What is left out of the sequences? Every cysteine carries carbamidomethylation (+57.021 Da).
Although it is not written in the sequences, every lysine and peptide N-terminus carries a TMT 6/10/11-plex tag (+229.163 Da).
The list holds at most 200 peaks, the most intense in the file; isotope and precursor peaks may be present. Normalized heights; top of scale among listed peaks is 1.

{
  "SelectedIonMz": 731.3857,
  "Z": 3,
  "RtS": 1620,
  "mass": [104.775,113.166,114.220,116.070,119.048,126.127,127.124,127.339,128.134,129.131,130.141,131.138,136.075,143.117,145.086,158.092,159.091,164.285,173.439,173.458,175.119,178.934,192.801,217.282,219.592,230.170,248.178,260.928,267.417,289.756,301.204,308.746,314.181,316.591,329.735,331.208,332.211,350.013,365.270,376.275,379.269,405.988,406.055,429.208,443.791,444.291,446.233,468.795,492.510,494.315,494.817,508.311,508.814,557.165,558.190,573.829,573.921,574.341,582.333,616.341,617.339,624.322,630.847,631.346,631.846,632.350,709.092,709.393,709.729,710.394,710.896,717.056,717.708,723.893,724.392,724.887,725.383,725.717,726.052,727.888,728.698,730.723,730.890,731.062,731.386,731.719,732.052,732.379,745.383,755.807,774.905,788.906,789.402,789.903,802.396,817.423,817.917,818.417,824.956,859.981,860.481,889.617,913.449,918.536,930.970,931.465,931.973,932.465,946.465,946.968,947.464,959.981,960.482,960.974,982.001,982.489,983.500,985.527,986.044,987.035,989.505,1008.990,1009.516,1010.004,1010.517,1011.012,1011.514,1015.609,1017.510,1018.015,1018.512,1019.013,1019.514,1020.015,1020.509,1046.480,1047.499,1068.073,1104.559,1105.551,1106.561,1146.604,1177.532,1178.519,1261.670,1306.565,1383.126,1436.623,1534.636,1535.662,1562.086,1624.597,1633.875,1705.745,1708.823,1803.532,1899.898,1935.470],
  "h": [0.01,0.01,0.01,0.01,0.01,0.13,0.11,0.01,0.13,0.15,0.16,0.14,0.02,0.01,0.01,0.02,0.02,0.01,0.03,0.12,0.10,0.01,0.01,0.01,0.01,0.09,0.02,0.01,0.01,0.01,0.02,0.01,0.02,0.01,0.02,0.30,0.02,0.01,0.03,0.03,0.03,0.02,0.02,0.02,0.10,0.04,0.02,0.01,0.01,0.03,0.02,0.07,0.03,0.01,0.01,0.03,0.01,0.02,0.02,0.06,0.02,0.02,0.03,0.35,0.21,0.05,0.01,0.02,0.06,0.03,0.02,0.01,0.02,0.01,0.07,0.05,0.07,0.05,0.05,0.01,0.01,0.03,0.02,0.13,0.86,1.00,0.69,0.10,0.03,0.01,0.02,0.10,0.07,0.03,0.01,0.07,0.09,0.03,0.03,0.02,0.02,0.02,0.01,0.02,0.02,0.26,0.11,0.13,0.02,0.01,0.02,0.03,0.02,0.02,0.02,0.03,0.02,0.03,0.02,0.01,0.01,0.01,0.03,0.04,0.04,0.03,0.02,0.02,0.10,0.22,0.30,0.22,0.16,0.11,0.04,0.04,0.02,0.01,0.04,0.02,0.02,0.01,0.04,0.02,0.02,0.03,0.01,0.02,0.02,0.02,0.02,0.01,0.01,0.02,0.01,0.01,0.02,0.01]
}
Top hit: AKVEEMDWEGIDGVR
Posterior probability: 0.99
Modifications: only the fixed ones | Calculated monoisotopic mass: 2191.1349 Da | Mass error: +0.2 ppm | Matched intensity: 65% | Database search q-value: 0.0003 | Observed mass: 2191.135 Da
Fragment matches:
- 126.127: reporter
- 127.124: reporter
- 128.134: reporter
- 129.131: reporter
- 130.141: reporter
- 131.138: reporter
- 158.092: y1-NH3
- 159.091: imm(W)
- 175.119: y1
- 230.170: whole tag
- 301.204: b1
- 314.181: y3-NH3
- 329.735: b2²⁺
- 331.208: y3
- 332.211: y3+i
- 379.269: b3²⁺
- 429.208: y4-NH3
- 443.791: b4²⁺
- 444.291: b4²⁺+i
- 446.233: y4
- 508.311: b5²⁺
- 508.814: b5²⁺+i
- 573.829: b6²⁺
- 616.341: y6
- 617.339: y6+i
- 631.346: b7²⁺
- 631.846: b7²⁺+i
- 632.350: b7²⁺+2i
- 724.392: b8²⁺
- 724.887: b8²⁺+i
- 725.383: precursor-H2O³⁺
- 725.717: precursor-H2O³⁺+i
- 726.052: precursor-H2O³⁺+2i
- 731.386: precursor³⁺
- 731.719: precursor³⁺+i
- 732.052: precursor³⁺+2i
- 745.383: y7
- 788.906: b9²⁺
- 789.402: b9²⁺+i
- 789.903: b9²⁺+2i
- 817.423: b10²⁺
- 913.449: y8-H2O
- 931.465: y8
- 932.465: y8+i
- 946.465: y14²⁺
- 946.968: y14²⁺+i
- 947.464: y14²⁺+2i
- 959.981: b13²⁺
- 960.482: b13²⁺+i
- 1009.516: b14²⁺
- 1015.609: b5
- 1046.480: y9
- 1177.532: y10
- 1261.670: b7
- 1306.565: y11

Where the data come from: The sample is from Arabidopsis thaliana. Conditions of this sample: material: seedling. The protein sample was treated with trypsin for digestion. Instrument = Q Exactive; fragmentation = HCD.